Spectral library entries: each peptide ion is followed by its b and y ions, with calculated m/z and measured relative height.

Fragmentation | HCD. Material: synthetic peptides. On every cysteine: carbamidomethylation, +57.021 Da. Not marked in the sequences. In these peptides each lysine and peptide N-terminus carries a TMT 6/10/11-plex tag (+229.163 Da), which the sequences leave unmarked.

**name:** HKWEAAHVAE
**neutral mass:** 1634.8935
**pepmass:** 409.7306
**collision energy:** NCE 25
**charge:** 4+
m/z,abundance,label
148.060,20,y1
184.118,6,b1(2+)
219.098,20,y2
242.167,2,b2(3+)
304.194,13,b3(3+)
347.208,17,b4(3+)
362.747,40,b2(2+)
367.229,2,b1
370.887,6,b5(3+)
394.566,4,b6(3+)
440.252,100,b7(3+)
455.787,10,b3(2+)
456.714,3,y8(2+)
473.275,11,b8(3+)
496.954,9,b9(3+)
520.308,7,b4(2+)
526.262,3,y5
555.827,6,b5(2+)
591.345,79,b6(2+)
597.299,9,y6
659.875,16,b7(2+)
726.342,4,y7
$$$$

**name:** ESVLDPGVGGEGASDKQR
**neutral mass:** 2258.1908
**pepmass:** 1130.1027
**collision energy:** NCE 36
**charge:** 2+
m/z,abundance,label
175.119,6,y1
303.178,2,y2
359.213,9,b1
446.245,15,b2
545.313,18,b3
658.397,14,b4
660.435,23,y3
743.894,52,y13(2+)
773.424,100,b5
801.408,1,y14(2+)
927.498,3,b7
951.000,2,y17(2+)
990.553,10,y7
1026.567,2,b8
1176.617,2,y9
1233.639,9,y10
1332.707,3,y11
1389.728,2,y12
1486.781,66,y13
1599.770,2,b15
1601.808,3,y14
$$$$

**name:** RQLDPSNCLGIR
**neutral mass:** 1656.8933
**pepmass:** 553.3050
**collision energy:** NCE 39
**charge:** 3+
m/z,abundance,label
175.119,11,y1
193.639,2,b1(2+)
257.669,5,b2(2+)
288.203,1,y2
314.211,5,b3(2+)
345.224,3,y3
371.724,100,b4(2+)
386.271,3,b1
420.250,1,b5(2+)
458.309,3,y4
520.788,3,b7(2+)
600.803,4,b8(2+)
618.339,3,y5
627.414,2,b3
685.856,4,b10(2+)
732.382,3,y6
742.441,4,b4
819.414,4,y7
916.467,34,y8
$$$$

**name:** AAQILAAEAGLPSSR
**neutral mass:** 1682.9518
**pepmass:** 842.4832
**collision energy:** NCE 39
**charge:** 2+
m/z,abundance,label
175.119,28,y1
262.151,8,y2
301.207,67,b1
349.183,2,y3
372.244,55,b2
446.236,34,y4
500.303,100,b3
559.320,4,y5
613.387,53,b4
616.341,9,y6
687.378,35,y7
726.471,31,b5
797.508,24,b6
816.421,6,y8
868.545,14,b7
887.458,13,y9
958.495,22,y10
997.588,10,b8
1068.625,5,b9
1071.579,22,y11
1125.646,11,b10
1184.663,11,y12
1238.731,3,b11
1312.722,7,y13
1383.759,10,y14
$$$$

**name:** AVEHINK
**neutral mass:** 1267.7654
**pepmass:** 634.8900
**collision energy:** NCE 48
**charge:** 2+
m/z,abundance,label
301.207,100,b1
333.692,3,b4(2+)
370.734,3,y4(2+)
376.276,39,y1
400.276,55,b2
490.319,55,y2
529.318,93,b3
603.403,26,y3
666.377,46,b4
740.462,14,y4
779.461,7,b5
869.504,4,y5
893.504,4,b6
968.573,3,y6
$$$$

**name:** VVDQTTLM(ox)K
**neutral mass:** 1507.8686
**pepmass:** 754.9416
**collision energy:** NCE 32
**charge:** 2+
m/z,abundance,label
329.239,85,b1
376.276,42,y1
428.307,42,b2
523.311,12,y2
543.334,100,b3
636.395,4,y3
671.393,19,b4
737.443,12,y4
772.440,15,b5
838.491,8,y5
873.488,12,b6
966.549,15,y6
986.572,12,b7
1081.576,8,y7
1180.645,12,y8
$$$$

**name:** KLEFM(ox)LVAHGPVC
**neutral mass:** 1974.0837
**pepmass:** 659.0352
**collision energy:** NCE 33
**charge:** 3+
m/z,abundance,label
179.048,36,y1
278.117,11,y2
294.218,5,b1(2+)
350.760,4,b2(2+)
375.170,45,y3
415.281,22,b3(2+)
432.191,59,y4
488.815,9,b4(2+)
562.333,25,b5(2+)
569.250,17,y5
618.875,41,b6(2+)
668.409,73,b7(2+)
703.928,100,b8(2+)
772.457,17,b9(2+)
800.968,25,b10(2+)
852.440,3,y8
1335.811,3,b7
1406.848,6,b8
$$$$